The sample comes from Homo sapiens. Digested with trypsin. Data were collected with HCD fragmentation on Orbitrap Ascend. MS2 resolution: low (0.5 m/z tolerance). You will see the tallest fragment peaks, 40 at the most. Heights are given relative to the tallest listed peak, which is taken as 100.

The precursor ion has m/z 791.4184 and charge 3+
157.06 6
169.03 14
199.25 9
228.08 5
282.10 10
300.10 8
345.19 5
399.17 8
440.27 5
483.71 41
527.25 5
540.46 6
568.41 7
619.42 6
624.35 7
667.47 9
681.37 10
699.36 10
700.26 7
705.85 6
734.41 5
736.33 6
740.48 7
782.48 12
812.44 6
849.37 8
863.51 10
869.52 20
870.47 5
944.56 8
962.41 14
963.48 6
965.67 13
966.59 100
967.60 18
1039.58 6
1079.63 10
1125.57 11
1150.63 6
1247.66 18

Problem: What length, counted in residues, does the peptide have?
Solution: 22 residues.

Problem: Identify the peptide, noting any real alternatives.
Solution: LLSSAFDEVYPALPSDVQTAIK[Label:13C(6)15N(2)]
ID confidence: very strong, 99%

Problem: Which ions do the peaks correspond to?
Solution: 440.27 -> y4; 568.41 -> y5 +Q; 667.47 -> y6 +V; 782.48 -> y7 +D; 869.52 -> y8 +S; 966.59 -> y9 +P; 483.71 -> y9²⁺; 1079.63 -> y10 +L; 540.46 -> y10²⁺; 1150.63 -> y11 +A; 1247.66 -> y12 +P; 624.35 -> y12²⁺; 705.85 -> y13²⁺ +Y; 619.42 -> b6; 734.41 -> b7 +D; 863.51 -> b8 +E; 962.41 -> b9 +V; 1125.57 -> b10 +Y; 944.56 -> b9-H2O; 199.25 -> a2; 870.47 -> y8 iso1; 963.48 -> b9 iso1; 967.60 -> y9 iso1

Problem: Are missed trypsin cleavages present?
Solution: There are none.

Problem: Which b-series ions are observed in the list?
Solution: b6, b7, b8, b9 and b10.

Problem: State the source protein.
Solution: Importin-5 (IPO5, O00410), residues 69 to 90.